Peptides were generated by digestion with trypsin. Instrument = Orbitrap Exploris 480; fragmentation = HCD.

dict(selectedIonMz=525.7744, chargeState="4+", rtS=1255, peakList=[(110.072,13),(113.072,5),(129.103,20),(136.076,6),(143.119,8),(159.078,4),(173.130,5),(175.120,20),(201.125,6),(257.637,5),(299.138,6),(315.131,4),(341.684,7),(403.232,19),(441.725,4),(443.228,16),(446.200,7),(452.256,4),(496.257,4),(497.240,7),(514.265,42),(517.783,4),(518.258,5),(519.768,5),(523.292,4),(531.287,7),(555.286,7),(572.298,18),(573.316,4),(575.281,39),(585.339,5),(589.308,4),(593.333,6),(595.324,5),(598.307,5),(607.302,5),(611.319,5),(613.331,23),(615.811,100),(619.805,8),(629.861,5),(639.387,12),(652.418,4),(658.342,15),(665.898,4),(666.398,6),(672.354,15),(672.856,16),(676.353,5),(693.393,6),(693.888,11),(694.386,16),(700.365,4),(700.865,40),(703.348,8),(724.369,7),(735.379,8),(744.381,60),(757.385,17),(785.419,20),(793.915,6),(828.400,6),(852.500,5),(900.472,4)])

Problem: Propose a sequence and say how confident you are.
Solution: KANEAVSGLSSRDPLGDIDR - high, 99%

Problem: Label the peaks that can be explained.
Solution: int. LS-CO 173.130, y1 175.120, int. LS 201.125, b5++ 257.637, int. ANE 315.131, b7-H2O++ 341.684, y3 403.232, y8-H2O++ 441.725, b4 443.228, int. SSRD 446.200, b5-H2O 496.257, b5-NH3 497.240, b5 514.265, y4 518.258, y9-H2O++ 519.768, y10++ 572.298, y5 575.281, a6 585.339, b6-H2O 595.324, y11-NH3++ 607.302, b6 613.331, y11++ 615.811, b13++ 658.342, y12++ 672.354, y12++ isotope 672.856, b7 700.365, y13++ 700.865, y14-H2O++ 735.379, y14++ 744.381, b8 757.385, y7 785.419, y15++ 793.915

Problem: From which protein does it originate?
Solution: PspA/IM30 family (DEACI_2451, A0A8S0WGD1), residues 165 to 184.